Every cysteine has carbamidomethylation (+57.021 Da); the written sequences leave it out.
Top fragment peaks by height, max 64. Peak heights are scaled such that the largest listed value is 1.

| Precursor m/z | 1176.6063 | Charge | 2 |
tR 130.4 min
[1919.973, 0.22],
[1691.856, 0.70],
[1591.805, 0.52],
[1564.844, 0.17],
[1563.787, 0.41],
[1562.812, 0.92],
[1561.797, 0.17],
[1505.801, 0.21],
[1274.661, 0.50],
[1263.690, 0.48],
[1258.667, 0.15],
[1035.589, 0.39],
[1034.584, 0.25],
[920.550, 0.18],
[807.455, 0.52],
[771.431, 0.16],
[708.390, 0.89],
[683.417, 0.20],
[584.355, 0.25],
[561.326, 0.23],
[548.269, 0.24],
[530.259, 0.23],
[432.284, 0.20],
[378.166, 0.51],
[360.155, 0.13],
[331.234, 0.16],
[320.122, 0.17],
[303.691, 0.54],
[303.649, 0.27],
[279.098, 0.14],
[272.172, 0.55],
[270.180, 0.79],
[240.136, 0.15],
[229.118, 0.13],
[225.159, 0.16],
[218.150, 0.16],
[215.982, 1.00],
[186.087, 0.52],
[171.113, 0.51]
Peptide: GLVYDIEGNQDIN[Deamidated]LVFETIAK
How sure: fairly high, 90%
PTMs: deamidation on N13 | Precursor mass error: +3.6 ppm | Share of listed intensity explained: 55% | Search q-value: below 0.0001 | Protein: Adenylate kinase (adk, Q8DS33) | Location: 186-206 | Species: Streptococcus mutans | Residues whose order the peaks leave open: G1-L2, N9-Q10, D11-I12, A20-K21
Matched peaks: 218.150 y2, 331.234 y3, 432.284 y4, 561.326 y5, 708.390 y6, 807.455 y7, 920.550 y8, 1035.589 y9, 1263.690 y11, 1505.801 y13, 1562.812 y14, 1691.856 y15, 1919.973 y17, 171.113 b2, 270.180 b3, 548.269 b5, 530.259 b5-H2O, 229.118 int(DI), 279.098 int(YD), 378.166 int(VYD)

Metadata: The sample was obtained from Streptococcus mutans serotype C. Sample details: material: cytoplasmic membrane; medium: Terleckyj defined medium; genotype: wild type. Protein digestion was performed with trypsin. The instrument in this experiment was Q Exactive HF.